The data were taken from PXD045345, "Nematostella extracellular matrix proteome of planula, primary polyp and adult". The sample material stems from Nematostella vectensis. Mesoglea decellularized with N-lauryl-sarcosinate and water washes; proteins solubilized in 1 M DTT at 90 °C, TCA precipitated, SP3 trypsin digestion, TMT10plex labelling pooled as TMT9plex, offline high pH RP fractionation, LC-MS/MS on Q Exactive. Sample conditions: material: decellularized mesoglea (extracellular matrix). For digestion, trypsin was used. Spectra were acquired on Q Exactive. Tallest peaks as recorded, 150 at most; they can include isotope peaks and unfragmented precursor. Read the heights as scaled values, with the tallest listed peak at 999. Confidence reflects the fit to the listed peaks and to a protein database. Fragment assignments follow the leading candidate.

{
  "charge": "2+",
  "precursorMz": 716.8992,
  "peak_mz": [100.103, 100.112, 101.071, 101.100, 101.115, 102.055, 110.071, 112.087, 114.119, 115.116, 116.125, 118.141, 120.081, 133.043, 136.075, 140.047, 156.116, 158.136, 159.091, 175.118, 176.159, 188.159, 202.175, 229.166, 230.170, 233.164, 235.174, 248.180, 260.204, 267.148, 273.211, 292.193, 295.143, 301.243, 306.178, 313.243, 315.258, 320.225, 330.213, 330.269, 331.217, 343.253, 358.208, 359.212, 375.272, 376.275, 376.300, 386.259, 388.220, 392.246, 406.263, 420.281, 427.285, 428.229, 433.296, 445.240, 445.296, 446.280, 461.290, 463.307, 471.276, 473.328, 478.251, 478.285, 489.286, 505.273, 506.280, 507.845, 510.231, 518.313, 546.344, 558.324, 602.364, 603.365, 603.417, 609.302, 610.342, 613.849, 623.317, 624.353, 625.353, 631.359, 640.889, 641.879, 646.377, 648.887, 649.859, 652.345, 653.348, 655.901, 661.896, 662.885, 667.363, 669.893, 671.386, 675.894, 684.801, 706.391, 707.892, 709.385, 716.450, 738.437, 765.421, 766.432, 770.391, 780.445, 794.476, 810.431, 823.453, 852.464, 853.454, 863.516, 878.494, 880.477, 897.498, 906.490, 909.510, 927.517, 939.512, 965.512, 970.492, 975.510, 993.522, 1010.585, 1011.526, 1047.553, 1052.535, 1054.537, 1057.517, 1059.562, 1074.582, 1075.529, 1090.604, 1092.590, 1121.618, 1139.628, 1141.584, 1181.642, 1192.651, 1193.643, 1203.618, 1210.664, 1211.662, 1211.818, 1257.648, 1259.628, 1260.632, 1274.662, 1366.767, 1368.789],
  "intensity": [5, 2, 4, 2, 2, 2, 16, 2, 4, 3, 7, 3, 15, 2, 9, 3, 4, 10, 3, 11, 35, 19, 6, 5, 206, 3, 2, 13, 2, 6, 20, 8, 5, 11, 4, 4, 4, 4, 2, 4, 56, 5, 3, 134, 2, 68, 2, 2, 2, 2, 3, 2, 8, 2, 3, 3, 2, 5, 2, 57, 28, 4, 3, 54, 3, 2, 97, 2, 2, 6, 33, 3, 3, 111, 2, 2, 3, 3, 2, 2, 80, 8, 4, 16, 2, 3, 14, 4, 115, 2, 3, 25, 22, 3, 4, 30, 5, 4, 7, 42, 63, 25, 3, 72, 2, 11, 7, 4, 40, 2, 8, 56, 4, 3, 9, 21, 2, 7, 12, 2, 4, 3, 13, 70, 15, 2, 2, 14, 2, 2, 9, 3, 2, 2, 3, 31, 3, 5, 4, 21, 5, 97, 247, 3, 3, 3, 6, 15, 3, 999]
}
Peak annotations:
376.28: y1+ +K(+229.16)
463.31: y2+ +S
610.34: y3+ +M(+15.99)
667.36: y4+ +G
780.45: y5+ +L
927.52: y6+ +F
1074.58: y7+ +F
359.21: b1+ +(+229.16)-E
506.28: b2+ +F
653.35: b3+ +F
766.43: b4+ +L
823.45: b5+ +G
970.49: b6+ +M(+15.99)
1057.52: b7+ +S
445.30: y2-H2O+
446.28: y2-NH3+
546.34: y3-CH4SO+
603.37: y4-CH4SO+
716.45: y5-CH4SO+
863.52: y6-CH4SO+
909.51: y6-H2O+
1010.59: y7-CH4SO+
906.49: b6-CH4SO+
993.52: b7-CH4SO+
331.22: a1+
478.29: a2+
625.35: a3+
738.44: a4+
707.89: precursor-H2O++
102.06: Imm-E
120.08: Imm-F
230.17: intact tag
Best match: (+229.16)-EFFLGM(+15.99)SK(+229.16) 99%
Molecular formula: C61[13C]8H107N11[15N]2O17S
Calculated monoisotopic mass: 1431.7838 Da
Explained intensity: 41%
Bond coverage: 7 of 7
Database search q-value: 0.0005
From protein: Uncharacterized protein (NEMVEDRAFT_v1g238064, A7RGF1)
Observed mass: 1431.784 Da
Order not fixed by the main ion series: none